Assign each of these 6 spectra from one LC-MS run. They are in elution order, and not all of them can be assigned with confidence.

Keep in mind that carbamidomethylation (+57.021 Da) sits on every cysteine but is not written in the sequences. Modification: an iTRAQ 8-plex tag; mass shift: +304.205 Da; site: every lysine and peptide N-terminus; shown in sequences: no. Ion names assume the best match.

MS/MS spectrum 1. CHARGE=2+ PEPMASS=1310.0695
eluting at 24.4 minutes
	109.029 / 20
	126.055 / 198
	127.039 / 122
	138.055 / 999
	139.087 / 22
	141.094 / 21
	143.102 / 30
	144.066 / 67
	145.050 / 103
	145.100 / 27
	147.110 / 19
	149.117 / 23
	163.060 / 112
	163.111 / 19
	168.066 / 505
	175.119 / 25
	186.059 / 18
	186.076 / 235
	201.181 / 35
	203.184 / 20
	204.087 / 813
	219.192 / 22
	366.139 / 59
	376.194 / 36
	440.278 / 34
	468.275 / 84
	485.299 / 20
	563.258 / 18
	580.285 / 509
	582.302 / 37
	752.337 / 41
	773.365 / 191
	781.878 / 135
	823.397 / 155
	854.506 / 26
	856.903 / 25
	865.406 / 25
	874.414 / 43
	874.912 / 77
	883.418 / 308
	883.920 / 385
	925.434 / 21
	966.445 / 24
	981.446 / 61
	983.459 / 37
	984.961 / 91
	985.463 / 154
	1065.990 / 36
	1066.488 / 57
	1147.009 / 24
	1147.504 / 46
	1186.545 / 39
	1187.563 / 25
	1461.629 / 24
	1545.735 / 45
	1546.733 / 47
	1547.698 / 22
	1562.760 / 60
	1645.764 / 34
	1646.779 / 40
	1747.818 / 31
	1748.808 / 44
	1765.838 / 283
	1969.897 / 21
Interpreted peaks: 138.055 HexNAc fragment, 204.087 HexNAc, 580.285 y6, 168.066 HexNAc-2H2O, 883.920 Y1++ iso1, 883.418 Y1++, 1765.838 Y1, 186.076 HexNAc-H2O, 985.463 Y2++ iso1, 781.878 Y0++, 984.961 Y2++, 468.275 b1, 144.066 HexNAc fragment, 981.446 y11, 1562.760 Y0, 366.139 HexHexNAc, 1066.488 Y3++ iso1, 1147.504 Y4++ iso1, 752.337 y8, 983.459 b7, 376.194 y4, 1065.990 Y3++, 440.278 a1, 1187.563 b9, 175.119 y1, 966.445 b7-NH3, 1147.009 Y4++, 563.258 y6-NH3
Interpretation: YN[Glycan:HexNAc2Hex4]GTAGDGFGSGR via the M+2 peak 90%
Mods: an N-glycan of composition HexNAc2Hex4 on N2
Matched intensity: 74%
Measured neutral mass: 2618.124 Da (M+2 peak)

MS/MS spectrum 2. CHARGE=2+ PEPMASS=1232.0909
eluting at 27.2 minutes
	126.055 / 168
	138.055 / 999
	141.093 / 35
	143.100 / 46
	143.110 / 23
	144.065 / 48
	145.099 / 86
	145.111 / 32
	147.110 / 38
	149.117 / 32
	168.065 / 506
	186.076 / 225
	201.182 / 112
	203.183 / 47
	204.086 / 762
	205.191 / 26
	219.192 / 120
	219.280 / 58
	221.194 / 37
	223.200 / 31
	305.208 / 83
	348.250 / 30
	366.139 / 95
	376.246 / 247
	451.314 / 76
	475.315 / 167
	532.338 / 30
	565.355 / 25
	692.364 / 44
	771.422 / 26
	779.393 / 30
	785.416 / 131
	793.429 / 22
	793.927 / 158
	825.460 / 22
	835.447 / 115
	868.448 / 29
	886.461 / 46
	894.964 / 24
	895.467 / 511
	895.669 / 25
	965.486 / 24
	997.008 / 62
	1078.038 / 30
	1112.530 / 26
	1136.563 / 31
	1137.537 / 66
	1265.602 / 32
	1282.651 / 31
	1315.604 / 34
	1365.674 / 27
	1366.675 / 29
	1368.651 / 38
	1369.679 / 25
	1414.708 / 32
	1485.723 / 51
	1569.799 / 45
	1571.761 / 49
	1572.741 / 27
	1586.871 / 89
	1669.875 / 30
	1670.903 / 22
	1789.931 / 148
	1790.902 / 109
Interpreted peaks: 138.055 HexNAc fragment, 204.086 HexNAc, 895.467 Y1++, 168.065 HexNAc-2H2O, 376.246 b1, 186.076 HexNAc-H2O, 475.315 b2, 793.927 Y0++, 1789.931 Y1, 366.139 HexHexNAc, 305.208 tag ion, 451.314 y1, 997.008 Y2++, 144.065 HexNAc fragment, 692.364 b4, 1078.038 Y3++, 348.250 a1, 532.338 b3, 779.393 b5, 1112.530 y7, 565.355 y2
Interpretation: AVGCSWGNK carrying about 876 Da of N-glycan of unsettled composition 90%
Measured neutral mass: 2462.167 Da

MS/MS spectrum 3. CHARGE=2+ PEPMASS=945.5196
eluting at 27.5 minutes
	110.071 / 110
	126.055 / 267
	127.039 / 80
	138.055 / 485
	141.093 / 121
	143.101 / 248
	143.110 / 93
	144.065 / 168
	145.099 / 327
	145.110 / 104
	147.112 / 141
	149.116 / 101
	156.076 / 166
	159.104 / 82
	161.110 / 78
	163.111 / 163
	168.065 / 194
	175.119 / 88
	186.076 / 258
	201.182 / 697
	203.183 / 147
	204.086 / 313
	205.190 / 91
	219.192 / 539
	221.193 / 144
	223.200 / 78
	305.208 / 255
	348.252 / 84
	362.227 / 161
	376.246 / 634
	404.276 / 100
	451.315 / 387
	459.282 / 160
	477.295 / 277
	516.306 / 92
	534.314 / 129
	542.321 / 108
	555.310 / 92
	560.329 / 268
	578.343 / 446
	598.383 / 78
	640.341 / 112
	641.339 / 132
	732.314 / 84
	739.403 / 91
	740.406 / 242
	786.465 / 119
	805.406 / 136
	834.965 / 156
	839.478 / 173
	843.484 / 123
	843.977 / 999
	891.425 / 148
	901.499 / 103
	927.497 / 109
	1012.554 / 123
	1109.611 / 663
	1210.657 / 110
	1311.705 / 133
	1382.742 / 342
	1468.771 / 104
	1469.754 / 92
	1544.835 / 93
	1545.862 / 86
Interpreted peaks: 843.977 Y0++, 1109.611 y7, 376.246 b1, 138.055 HexNAc fragment, 578.343 b3, 451.315 y1, 204.086 HexNAc, 477.295 b2, 560.329 b3-H2O, 186.076 HexNAc-H2O, 168.065 HexNAc-2H2O, 144.065 HexNAc fragment, 459.282 b2-H2O, 1311.705 y9, 1012.554 y6, 786.465 y4, 1210.657 y8, 901.499 b6, 555.310 y7++, 348.252 a1, 598.383 y2
Interpretation: ATTPPESTFK, carrying O-linked sugar of composition HexNAc1 (+203.079 Da) at an undetermined site 90%
Measured neutral mass: 1889.025 Da

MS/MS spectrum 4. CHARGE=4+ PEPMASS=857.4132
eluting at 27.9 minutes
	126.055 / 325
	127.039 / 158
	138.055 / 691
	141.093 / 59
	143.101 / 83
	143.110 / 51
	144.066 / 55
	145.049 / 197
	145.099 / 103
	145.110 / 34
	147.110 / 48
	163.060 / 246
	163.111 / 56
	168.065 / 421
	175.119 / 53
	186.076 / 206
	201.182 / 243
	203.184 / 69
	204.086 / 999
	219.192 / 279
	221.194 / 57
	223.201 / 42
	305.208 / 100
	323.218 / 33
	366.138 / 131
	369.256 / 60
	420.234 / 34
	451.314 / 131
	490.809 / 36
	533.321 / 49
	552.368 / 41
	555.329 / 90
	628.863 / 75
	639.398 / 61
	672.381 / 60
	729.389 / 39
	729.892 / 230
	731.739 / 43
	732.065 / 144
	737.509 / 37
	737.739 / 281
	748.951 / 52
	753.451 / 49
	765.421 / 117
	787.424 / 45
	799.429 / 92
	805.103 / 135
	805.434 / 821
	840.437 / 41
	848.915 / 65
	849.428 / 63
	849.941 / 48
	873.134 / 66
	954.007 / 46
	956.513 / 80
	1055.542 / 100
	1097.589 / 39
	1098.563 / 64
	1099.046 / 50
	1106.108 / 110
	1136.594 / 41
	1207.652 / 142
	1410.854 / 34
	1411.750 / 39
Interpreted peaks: nothing assigned
Interpretation: no reliable match
Measured neutral mass: 3425.624 Da

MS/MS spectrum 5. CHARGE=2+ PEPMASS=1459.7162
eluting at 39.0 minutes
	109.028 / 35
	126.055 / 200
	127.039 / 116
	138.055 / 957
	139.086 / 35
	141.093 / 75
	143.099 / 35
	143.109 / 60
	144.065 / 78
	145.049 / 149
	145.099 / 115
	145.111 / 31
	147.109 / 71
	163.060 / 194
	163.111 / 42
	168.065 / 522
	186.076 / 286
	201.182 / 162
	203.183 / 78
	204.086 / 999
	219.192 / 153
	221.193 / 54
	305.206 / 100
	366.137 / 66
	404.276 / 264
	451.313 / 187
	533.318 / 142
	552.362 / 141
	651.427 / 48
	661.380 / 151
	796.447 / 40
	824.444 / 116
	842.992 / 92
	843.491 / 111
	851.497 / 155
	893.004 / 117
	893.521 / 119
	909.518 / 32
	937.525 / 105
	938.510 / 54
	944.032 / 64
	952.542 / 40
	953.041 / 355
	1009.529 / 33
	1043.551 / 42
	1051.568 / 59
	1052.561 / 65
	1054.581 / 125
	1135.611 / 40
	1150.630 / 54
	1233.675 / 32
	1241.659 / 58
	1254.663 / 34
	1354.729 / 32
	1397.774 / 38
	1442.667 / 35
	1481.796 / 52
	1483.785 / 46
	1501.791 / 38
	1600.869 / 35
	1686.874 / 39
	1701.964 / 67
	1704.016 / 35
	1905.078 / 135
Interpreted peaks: 204.086 HexNAc, 138.055 HexNAc fragment, 168.065 HexNAc-2H2O, 953.041 Y1++, 186.076 HexNAc-H2O, 404.276 b1, 451.313 y1, 851.497 Y0++, 661.380 b3, 533.318 b2, 552.362 y2, 1905.078 Y1, 1054.581 Y2++, 824.444 b4, 937.525 b5, 144.065 HexNAc fragment, 366.137 HexHexNAc, 1051.568 b6, 1150.630 b7, 651.427 y3, 1135.611 Y3++, 796.447 a4, 1233.675 b8-H2O
Interpretation: VEQYLN[Glycan:HexNAc2Hex5]VTK 90%
Mods: an N-glycan of composition HexNAc2Hex5 on N6
Matched intensity: 63%
Measured neutral mass: 2917.418 Da

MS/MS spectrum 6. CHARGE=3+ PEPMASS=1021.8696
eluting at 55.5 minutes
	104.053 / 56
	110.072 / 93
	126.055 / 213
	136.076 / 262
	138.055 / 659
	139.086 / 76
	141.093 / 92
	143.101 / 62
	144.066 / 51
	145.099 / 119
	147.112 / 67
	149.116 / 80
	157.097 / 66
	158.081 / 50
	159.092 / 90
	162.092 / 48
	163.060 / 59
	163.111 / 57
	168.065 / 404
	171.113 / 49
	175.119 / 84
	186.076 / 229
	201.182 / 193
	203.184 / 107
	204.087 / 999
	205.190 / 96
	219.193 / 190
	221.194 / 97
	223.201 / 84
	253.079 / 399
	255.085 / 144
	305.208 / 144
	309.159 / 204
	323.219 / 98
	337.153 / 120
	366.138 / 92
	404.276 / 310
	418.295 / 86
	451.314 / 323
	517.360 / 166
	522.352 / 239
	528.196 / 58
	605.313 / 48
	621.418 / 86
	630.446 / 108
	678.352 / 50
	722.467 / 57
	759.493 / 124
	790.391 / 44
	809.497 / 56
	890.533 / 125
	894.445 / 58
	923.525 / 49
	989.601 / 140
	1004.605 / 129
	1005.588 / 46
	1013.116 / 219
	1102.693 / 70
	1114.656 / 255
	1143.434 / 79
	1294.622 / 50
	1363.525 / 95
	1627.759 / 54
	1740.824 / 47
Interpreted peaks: 204.087 HexNAc, 138.055 HexNAc fragment, 168.065 HexNAc-2H2O, 451.314 y1, 404.276 b1, 1114.656 Y1++, 522.352 y2, 186.076 HexNAc-H2O, 1013.116 Y0++, 517.360 b2, 989.601 b6, 890.533 b5, 759.493 b4, 630.446 b3, 366.138 HexHexNAc, 621.418 y3, 1102.693 b7, 528.196 Hex2HexNAc, 722.467 y4, 809.497 y5, 104.053 imm. M, 144.066 HexNAc fragment, 171.113 int(VA)
Interpretation: VIIEMVLNSTVAK, glycosylated (about 1038 Da of glycan, composition uncertain) 90%
Measured neutral mass: 3062.587 Da

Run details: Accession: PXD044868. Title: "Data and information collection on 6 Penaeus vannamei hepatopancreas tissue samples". Sample origin: Penaeus vannamei. Experimental condition: material: hepatopancreas; treatment: white spot syndrome virus infection; time: 12 h post infection. Peptides were produced with trypsin as the protease. Instrument of acquisition: Q Exactive HF.